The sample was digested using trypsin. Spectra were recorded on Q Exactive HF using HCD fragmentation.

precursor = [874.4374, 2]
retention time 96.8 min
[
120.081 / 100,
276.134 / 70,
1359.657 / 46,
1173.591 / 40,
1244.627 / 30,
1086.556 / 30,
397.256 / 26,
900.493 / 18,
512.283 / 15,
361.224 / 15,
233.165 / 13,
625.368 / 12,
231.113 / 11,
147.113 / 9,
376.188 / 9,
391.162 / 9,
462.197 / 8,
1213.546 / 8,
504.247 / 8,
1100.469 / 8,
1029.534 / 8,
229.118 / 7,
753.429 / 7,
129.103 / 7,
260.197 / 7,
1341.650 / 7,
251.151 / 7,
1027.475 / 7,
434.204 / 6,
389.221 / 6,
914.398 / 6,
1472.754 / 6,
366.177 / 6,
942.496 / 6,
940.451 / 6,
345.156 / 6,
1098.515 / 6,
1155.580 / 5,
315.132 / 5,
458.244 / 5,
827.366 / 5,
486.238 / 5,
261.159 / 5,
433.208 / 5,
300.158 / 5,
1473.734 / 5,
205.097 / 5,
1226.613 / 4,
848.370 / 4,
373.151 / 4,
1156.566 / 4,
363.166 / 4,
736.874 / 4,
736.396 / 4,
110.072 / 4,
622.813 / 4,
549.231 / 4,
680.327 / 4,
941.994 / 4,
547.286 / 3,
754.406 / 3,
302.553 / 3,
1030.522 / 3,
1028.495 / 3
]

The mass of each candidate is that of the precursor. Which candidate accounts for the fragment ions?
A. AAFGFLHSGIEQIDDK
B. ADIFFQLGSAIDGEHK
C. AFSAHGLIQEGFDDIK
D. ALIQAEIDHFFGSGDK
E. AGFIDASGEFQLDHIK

Option E, AGFIDASGEFQLDHIK. Match counts for b and y ions: 1 for A, 2 for B, 2 for C, 1 for D and 19 for E.

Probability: 0.99
Fragment matches:
immonium H	110.072
immonium F	120.081
y1-H2O	129.103
y1	147.113
GF internal	205.097
ID internal	229.118
FI-CO internal	233.165
HI internal	251.151
y2	260.197
FI internal	261.159
b3	276.134
IDA internal	300.158
a4	361.224
LDH internal	366.177
FID internal	376.188
b4	389.221
y3	397.256
GFID internal	433.208
GEFQ internal	462.197
b5-H2O	486.238
b5	504.247
y4	512.283
y11²⁺	622.813
y5	625.368
y12²⁺	680.327
y6-NH3	736.396
y13²⁺	736.874
y6	753.429
y7	900.493
y8	1029.534
y9	1086.556
y10-H2O	1155.580
y10-NH3	1156.566
y10	1173.591
y11-H2O	1226.613
y11	1244.627
y12-H2O	1341.650
y12	1359.657
y13	1472.754